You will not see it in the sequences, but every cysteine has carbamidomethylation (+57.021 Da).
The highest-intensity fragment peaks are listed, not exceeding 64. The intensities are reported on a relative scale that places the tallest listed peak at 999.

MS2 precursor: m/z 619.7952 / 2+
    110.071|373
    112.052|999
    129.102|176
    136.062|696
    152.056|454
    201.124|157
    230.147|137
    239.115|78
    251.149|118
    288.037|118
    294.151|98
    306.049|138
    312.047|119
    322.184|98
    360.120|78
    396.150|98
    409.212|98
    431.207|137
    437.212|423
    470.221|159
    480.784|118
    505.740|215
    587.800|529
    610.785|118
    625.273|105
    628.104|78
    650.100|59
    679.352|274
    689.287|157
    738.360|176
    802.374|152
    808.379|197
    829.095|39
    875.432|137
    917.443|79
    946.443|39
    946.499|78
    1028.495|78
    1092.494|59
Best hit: DLAHIEEHM[Oxidation]K
How sure: 0.99
PTMs: oxidation on M9; Calculated mass: 1237.5761 Da; Intensity explained: 46%; Bonds covered: 8 of 9; Neutral mass: 1237.576 Da; Residues the ladder does not order: D1-L2
Annotated peaks: imm. H (110.071) | y1-H2O (129.102) | a2 (201.124) | y2 (294.151) | int. EEH (396.150) | y3 (431.207) | b4 (437.212) | y7++ (470.221) | y8++ (505.740) | prec-CH4SO++ (587.800) | prec-H2O++ (610.785) | b6 (679.352) | y5 (689.287) | y6 (802.374) | b7 (808.379) | y7-CH4SO (875.432) | b9 (1092.494)

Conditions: The sample derives from Arabidopsis thaliana. Phosphopeptide-enriched protein digests from Arabidopsis plants analysed by LC-MS/MS on a TripleTOF 5600. Proteins were proteolysed with trypsin. Spectrometer: TripleTOF 5600.